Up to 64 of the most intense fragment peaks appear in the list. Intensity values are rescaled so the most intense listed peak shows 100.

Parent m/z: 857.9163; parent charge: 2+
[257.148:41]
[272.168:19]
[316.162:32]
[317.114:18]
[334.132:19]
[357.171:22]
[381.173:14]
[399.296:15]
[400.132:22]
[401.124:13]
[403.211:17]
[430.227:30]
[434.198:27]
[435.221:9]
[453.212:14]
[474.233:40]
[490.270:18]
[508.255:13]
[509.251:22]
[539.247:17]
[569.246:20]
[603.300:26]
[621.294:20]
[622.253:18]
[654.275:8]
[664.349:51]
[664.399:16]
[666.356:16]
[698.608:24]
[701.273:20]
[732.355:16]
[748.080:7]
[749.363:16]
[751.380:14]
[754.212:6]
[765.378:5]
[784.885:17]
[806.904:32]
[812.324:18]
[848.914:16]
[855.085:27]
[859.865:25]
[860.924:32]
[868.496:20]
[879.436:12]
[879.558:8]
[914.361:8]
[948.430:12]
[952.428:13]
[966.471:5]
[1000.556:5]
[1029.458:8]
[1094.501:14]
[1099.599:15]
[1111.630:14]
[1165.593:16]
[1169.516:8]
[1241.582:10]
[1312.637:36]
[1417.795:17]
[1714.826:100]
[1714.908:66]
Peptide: MSLAAFQSNTGVGFRE
P(correct): 0.99
Modified residues: none
Precursor mass error: +2.1 ppm
Matched intensity: 32%
Bonds covered: 8 of 15
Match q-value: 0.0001
Protein match: TonB-dependent receptor (CCNA_00210, A0A0H3C4Q2)
Marked peaks:
ion	m/z
y3-NH3	434.198
b5	474.233
y4	508.255
y10-NH3 2+	539.247
b6-H2O	603.300
y11 2+	621.294
y6	664.349
b7	749.363
y7	765.378
parent-H2O 2+	848.914
y8	879.436
y9	966.471
y10	1094.501
y11	1241.582
y12	1312.637
parent	1714.826

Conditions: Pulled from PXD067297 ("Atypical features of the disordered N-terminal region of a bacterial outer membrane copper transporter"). Sample species: Caulobacter vibrioides NA1000. The sample: strain: NA1000; medium: PYE. Proteins were cut into peptides with trypsin. Measurements were performed with timsTOF Pro as the instrument.